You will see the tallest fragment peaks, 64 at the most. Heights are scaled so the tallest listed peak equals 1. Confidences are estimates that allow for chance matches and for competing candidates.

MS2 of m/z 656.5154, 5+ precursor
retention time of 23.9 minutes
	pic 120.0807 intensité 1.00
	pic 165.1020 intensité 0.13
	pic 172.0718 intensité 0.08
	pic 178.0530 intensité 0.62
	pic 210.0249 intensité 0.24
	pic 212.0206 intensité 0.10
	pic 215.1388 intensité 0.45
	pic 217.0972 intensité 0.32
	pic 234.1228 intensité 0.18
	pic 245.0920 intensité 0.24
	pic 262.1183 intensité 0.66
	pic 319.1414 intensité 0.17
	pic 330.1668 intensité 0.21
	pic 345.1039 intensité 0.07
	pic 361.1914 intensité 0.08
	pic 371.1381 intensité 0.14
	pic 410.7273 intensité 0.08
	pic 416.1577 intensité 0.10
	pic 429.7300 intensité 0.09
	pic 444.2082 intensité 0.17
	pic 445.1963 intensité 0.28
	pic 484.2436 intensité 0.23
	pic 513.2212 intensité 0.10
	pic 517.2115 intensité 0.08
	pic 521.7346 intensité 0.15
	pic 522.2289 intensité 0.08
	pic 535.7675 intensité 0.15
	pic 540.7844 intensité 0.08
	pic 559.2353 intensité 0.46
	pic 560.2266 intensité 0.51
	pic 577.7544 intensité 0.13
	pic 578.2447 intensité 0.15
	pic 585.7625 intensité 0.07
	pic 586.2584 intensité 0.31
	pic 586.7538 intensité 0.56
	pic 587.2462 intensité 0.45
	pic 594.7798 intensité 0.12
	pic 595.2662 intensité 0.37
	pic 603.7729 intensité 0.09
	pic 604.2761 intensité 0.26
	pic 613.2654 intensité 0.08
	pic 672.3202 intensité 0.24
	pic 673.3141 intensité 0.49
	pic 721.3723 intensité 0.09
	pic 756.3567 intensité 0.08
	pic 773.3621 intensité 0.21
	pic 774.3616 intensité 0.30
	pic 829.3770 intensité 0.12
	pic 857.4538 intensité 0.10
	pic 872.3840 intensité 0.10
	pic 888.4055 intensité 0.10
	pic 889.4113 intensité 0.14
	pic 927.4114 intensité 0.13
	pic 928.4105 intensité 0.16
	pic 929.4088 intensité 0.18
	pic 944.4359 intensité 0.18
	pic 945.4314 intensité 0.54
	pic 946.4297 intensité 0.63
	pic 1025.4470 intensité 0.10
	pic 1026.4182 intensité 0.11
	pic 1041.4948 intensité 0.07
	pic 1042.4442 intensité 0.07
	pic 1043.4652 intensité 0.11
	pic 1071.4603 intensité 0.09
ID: NRHEIAVM(ox)LLEGGANPDAKDHYEATAM(ox)HR (0.60)
What each peak is: 829.3770 y14++ | 1043.4652 y19++ | 721.3723 b6+ | 361.1914 b6++ | 410.7273 b7++ | 484.2436 b8++ | 540.7844 b9++ | 513.2212 y4-NH3+

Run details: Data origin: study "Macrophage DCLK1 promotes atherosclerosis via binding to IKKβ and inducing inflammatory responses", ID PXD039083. Sample species: Homo sapiens. Experimental condition: strain: HEK293T; material: cell lysate immunoprecipitate; genotype: Flag-DCLK1 overexpression; extract: co-immunoprecipitation. The protease here was trypsin. The instrument in this experiment was Q Exactive Plus; ions were fragmented by HCD.